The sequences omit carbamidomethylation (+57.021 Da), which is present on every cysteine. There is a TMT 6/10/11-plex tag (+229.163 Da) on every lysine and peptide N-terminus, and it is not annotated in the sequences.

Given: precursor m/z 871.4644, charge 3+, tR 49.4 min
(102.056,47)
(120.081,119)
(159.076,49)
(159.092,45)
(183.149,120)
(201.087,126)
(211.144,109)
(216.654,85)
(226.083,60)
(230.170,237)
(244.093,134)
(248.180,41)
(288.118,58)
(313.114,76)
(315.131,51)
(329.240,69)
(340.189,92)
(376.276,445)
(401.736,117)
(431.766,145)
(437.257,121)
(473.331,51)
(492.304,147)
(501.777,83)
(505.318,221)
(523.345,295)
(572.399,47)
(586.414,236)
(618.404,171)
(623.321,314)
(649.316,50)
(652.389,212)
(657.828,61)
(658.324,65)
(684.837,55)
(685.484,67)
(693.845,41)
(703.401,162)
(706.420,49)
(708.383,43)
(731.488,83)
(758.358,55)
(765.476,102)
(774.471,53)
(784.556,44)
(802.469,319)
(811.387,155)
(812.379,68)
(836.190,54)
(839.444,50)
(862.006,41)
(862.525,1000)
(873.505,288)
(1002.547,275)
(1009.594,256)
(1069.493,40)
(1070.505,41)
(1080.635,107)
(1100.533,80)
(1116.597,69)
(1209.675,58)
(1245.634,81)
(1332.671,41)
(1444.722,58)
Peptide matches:
  VYPNVAENESAEAFPLEFK, probability 99%
Modifications: only the fixed ones
Theoretical neutral mass: 2611.3576 Da
Precursor error: +5.3 ppm
Cleavages seen: 17 of 18
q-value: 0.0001
Protein's organism: Rattus norvegicus
Stretches of unproven order: P3-N4
Matched peaks: immonium E at 102.056, immonium F at 120.081, int. SA at 159.076, int. PL-28 at 183.149, int. AE at 201.087, int. PL at 211.144, int. EN-18 at 226.083, tag ion at 230.170, int. EN at 244.093, int. ESA at 288.118, int. AEN at 315.131, b1 at 329.240, int. PLE at 340.189, y1 at 376.276, y5^2 at 431.766, b2 at 492.304, y2 at 523.345, y3 at 652.389, b4 at 703.401, y4 at 765.476, a5 at 774.471, b5 at 802.469, y5 at 862.525, b6 at 873.505, b7 at 1002.547, y6 at 1009.594, y7 at 1080.635, b8 at 1116.597, y8 at 1209.675, b9 at 1245.634, b10 at 1332.671

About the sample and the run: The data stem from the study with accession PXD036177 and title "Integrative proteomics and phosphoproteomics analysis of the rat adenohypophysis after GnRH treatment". Taxonomy: Rattus norvegicus. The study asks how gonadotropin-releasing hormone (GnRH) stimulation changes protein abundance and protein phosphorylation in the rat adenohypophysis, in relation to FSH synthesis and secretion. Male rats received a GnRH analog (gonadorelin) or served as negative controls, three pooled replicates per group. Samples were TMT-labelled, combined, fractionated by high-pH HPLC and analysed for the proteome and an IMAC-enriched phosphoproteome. Experimental condition: material: adenohypophysis; multiplexed conditions: negative control and GnRH (gonadorelin) treated. The digest was prepared with trypsin. Acquisition: HCD on Q Exactive HF.